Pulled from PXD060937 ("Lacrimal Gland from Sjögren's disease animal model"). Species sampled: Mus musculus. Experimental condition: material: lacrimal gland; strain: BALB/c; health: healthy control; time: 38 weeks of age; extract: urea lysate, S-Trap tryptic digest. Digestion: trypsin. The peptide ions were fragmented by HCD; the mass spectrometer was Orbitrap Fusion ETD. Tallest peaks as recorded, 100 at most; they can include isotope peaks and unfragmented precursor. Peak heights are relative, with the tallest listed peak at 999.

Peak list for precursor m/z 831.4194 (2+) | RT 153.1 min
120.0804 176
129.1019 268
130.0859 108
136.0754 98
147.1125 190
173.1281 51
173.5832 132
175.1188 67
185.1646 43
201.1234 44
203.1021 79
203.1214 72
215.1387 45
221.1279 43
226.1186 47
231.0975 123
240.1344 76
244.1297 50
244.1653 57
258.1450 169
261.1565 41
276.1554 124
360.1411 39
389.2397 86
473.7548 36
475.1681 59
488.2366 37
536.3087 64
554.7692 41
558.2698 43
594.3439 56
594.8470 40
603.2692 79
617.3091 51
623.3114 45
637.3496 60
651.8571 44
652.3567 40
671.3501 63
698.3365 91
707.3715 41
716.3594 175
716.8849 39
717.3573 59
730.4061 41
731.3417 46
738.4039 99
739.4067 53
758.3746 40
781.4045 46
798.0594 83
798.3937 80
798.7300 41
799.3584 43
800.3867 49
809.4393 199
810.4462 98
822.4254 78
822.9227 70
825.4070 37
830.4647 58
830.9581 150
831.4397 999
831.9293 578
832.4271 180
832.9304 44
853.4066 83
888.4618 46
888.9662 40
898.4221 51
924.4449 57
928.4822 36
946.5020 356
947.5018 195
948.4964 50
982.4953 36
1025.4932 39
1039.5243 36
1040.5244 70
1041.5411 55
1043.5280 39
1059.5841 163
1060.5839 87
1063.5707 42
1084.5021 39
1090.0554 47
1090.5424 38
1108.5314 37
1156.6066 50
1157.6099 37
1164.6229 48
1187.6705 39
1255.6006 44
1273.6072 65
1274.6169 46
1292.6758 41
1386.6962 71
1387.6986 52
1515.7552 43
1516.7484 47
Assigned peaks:
147.1125  y1
276.1554  y2
389.2397  y3
536.3087  y4
637.3496  y5
738.4039  y6
809.4393  y7
946.5020  y8
473.7548  y8++
1059.5841  y9
1187.6705  y10
594.3439  y10++
651.8571  y11++
231.0975  b2
360.1411  b3
475.1681  b4
603.2692  b5
853.4066  b7
924.4449  b8
1025.4932  b9
1273.6072  b11
1386.6962  b12
758.3746  b13++
129.1019  y1-H2O
130.0859  y1-NH3
258.1450  y2-H2O
928.4822  y8-H2O
707.3715  y12-H2O++
698.3365  b6-H2O
1108.5314  b10-H2O
554.7692  b10-H2O++
1255.6006  b11-H2O
203.1021  a2
825.4070  a7
822.4254  precursor-H2O++
244.1297  internal DK
120.0804  immonium F
594.8470  y10++ isotope
652.3567  y11++ isotope
739.4067  y6 isotope
810.4462  y7 isotope
822.9227  precursor-H2O++ isotope
947.5018  y8 isotope
1060.5839  y9 isotope
1274.6169  b11 isotope
1387.6986  b12 isotope
Putative peptide: TEEDKIHATTFIEK - 0.99
Theoretical neutral mass: 1660.8308 Da
Neutral mass: 1660.824 Da
Termini: one end was not made by the enzyme
Residues whose order the peaks leave open: T1-E2